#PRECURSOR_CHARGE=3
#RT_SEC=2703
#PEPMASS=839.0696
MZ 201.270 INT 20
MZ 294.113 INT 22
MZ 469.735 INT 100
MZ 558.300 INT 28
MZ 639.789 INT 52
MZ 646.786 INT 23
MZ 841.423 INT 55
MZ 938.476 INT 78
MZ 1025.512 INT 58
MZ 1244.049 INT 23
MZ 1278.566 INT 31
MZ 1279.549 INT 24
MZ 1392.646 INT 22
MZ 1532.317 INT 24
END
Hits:
* VAEGEDSHAGPVELVSPPADAPAGSR	tentative, 60%
Observed mass: 2514.187 Da
Marked peaks:
469.735,y(10)++
938.476,y(10)
1025.512,y(11)
841.423,y(9)
639.789,b(13)++
1278.566,b(13)
558.300,y(6)

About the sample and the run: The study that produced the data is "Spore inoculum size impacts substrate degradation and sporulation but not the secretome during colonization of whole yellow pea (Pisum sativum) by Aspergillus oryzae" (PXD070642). Species listed for the study: Lathyrus oleraceus and Aspergillus oryzae RIB40. Conditions of this sample: material: aqueous extract of colonized pea; time: 7 days; medium: whole yellow pea (solid-state fermentation). Digest: trypsin. The instrument in this experiment was Orbitrap Exploris 480.